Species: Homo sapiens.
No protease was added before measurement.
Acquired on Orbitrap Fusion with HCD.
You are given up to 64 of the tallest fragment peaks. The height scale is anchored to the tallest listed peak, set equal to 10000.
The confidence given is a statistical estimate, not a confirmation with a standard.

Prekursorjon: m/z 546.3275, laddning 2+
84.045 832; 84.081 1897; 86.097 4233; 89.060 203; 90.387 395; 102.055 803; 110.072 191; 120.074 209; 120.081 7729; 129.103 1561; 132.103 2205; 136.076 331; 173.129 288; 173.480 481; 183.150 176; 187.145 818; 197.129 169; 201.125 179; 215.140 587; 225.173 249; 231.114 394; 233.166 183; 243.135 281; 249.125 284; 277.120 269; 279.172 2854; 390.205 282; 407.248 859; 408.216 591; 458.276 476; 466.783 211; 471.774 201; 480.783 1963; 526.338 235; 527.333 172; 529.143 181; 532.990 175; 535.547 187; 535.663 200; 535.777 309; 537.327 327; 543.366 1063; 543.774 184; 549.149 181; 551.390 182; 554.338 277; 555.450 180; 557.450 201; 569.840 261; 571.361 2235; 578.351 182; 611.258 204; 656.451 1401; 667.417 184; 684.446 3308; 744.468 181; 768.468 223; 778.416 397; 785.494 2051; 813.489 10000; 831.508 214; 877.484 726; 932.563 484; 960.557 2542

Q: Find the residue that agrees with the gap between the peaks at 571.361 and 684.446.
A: A residue mass of 113.084, that of leucine or isoleucine (L/I), matches the observed gap of 113.085.

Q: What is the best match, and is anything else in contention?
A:
* RLSTLIEFL, probability 99%

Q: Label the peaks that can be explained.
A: 813.489 b7; 120.081 immonium F; 86.097 immonium L/I; 684.446 b6; 279.172 y2; 960.557 b8; 571.361 b5; 132.103 y1; 785.494 a7; 480.783 b8++; 656.451 a6; 543.366 a5; 407.248 b7++; 84.045 immonium E-H2O; 187.145 int. TL-CO; 102.055 immonium E; 408.216 y3; 215.140 int. TL; 932.563 a8; 458.276 b4; 537.327 prec-H2O++; 173.129 int. LS-CO; 249.125 int. EF-CO; 390.205 y3-H2O; 243.135 int. IE; 554.338 b5-NH3; 277.120 int. EF; 471.774 b8-H2O++; 667.417 b6-NH3; 201.125 int. LS; 197.129 int. TL-H2O

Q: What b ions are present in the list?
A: b4, b5, b6, b7 and b8.